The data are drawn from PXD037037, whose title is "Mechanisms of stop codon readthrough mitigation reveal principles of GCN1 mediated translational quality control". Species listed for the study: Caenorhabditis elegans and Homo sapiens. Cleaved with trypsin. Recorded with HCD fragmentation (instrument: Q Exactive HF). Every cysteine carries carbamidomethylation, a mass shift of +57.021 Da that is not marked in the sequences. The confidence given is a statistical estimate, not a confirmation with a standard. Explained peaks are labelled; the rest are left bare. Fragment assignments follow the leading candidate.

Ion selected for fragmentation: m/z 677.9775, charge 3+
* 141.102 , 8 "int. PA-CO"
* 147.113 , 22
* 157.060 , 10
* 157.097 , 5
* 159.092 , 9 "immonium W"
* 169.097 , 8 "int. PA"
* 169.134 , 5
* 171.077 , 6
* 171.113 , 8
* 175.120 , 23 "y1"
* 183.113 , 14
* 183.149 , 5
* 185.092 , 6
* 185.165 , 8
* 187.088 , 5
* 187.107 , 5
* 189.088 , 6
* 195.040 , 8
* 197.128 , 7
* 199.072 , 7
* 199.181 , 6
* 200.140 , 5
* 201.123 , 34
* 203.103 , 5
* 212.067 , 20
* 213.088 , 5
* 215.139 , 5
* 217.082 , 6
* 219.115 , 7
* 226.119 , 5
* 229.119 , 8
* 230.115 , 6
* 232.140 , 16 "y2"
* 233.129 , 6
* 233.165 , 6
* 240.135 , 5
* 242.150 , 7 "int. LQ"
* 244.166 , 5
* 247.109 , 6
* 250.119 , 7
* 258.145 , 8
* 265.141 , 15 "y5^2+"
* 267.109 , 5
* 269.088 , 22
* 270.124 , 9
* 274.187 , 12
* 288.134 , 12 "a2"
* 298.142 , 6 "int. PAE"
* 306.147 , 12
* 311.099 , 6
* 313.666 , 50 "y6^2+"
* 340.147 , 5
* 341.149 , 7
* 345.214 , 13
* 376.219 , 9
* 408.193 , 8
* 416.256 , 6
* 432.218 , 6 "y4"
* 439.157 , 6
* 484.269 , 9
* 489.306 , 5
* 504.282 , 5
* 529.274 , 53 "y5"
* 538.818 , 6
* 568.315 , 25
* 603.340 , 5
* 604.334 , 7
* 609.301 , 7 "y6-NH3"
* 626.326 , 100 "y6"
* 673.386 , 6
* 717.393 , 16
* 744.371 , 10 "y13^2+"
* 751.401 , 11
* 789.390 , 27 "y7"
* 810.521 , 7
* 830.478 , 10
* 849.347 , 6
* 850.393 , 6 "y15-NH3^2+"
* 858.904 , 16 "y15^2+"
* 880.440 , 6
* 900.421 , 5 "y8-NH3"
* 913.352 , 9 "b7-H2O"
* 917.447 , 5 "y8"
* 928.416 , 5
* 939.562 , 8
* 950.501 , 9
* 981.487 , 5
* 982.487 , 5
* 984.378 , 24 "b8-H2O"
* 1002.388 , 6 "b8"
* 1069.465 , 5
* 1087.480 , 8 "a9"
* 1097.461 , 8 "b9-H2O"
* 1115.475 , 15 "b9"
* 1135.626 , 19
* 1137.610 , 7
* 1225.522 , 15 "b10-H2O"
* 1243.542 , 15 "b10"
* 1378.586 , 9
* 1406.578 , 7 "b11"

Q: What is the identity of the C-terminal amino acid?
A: Arginine, written R.

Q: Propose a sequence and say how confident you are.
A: {"EWNDDRDALQYPPAEGR": "confident, 99%"}

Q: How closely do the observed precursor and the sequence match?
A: The deviation from the calculated m/z of 677.9767 is +1.2 ppm.